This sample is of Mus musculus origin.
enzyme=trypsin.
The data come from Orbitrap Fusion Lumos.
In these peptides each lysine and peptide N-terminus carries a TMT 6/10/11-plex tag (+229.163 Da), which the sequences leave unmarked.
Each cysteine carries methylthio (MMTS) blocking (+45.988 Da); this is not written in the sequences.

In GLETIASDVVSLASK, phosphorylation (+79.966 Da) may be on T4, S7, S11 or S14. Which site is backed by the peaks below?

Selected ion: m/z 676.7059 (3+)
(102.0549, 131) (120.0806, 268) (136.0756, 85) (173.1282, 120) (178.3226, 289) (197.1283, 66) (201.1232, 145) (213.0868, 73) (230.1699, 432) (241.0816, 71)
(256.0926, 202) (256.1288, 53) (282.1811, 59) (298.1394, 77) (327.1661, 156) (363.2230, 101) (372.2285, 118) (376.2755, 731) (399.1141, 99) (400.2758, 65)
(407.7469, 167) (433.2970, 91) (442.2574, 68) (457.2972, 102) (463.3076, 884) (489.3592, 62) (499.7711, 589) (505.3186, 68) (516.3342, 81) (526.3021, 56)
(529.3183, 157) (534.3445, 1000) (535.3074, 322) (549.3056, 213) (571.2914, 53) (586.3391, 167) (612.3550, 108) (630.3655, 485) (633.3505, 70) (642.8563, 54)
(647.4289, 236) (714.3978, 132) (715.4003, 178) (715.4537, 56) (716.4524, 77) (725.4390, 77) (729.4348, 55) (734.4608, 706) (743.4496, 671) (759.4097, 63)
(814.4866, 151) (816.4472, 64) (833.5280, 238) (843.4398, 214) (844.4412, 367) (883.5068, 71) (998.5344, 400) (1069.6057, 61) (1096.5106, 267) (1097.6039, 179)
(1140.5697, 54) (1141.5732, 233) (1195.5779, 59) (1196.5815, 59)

What is seen for b4 at 630.3655, b5 at 743.4496 and b6 at 814.4866 fits S7 and does not fit T4. The site that agrees with y5 at 734.4608, y6 at 833.5280 and b8 at 1096.5106 is S7 and not S11. Putting the modification on S7 matches y2 at 463.3076, y3 at 534.3445 and y5 at 734.4608; putting it on S14 does not. It is on S7, making the peptide GLETIAS[+79.9663]DVVSLASK.

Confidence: 99%
Fragment ions:
* 102.05 = E immonium
* 173.13 = internal SL-CO
* 201.12 = internal SL
* 230.17 = intact tag
* 376.28 = y1
* 400.28 = b2
* 463.31 = y2
* 516.33 = y3-H2O
* 529.32 = b3
* 534.34 = y3
* 612.36 = b4-H2O
* 630.37 = b4
* 647.43 = y4
* 715.45 = a5
* 716.45 = y5-H2O
* 725.44 = b5-H2O
* 734.46 = y5
* 743.45 = b5
* 814.49 = b6
* 833.53 = y6
* 883.51 = b7-H3PO4
* 998.53 = b8-H3PO4
* 1096.51 = b8
* 1097.60 = b9-H3PO4
* 1195.58 = b9
* 1196.58 = b9 13C